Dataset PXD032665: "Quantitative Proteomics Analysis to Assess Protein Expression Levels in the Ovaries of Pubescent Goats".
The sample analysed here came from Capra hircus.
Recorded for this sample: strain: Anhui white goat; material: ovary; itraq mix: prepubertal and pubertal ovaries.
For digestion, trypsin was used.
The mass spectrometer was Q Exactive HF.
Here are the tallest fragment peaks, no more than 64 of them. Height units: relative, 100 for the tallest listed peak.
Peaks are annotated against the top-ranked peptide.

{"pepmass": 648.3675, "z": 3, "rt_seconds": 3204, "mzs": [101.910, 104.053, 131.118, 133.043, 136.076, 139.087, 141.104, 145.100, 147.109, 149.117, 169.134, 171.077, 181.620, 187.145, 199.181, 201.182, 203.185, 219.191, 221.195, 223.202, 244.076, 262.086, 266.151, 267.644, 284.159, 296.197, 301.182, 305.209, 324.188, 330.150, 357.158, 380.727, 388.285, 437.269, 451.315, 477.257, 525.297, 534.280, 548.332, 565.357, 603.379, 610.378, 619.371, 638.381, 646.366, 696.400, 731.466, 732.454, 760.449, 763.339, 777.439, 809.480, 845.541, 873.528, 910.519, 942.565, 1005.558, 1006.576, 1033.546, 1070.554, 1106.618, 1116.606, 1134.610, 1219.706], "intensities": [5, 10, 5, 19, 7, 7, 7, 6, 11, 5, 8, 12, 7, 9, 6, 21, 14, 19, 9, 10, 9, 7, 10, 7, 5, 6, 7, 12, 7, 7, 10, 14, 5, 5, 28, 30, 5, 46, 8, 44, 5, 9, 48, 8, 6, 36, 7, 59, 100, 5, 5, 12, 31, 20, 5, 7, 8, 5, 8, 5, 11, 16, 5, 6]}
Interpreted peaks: y1 = 451.315; y2 = 565.357; y3 = 696.400; y4 = 809.480; y5 = 910.519; y6 = 1070.554; b1 = 477.257; b2 = 534.280; b4 = 760.449; b5 = 873.528; b6 = 1033.546; b7 = 1134.610; y2-NH3 = 548.332; b7-H2O = 1116.606; a3 = 619.371; a4 = 732.454; a6 = 1005.558; a7 = 1106.618; internal-C(+57.02)T = 262.086; immonium M = 104.053; immonium C(cam) = 133.043; whole tag = 305.209
Suggested sequence: (+304.21)-D(+57.02)GIILC(+57.02)TLMNK(+304.21) (confidence 90%)
Molecular formula: C70[13C]14H147N21[15N]2O24S2 | Calculated monoisotopic mass: 1942.0841 Da | Error: -1.8 ppm | Bonds covered: 9 of 10 | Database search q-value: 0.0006 | Precursor neutral mass: 1942.081 Da | Residues the ladder does not order: none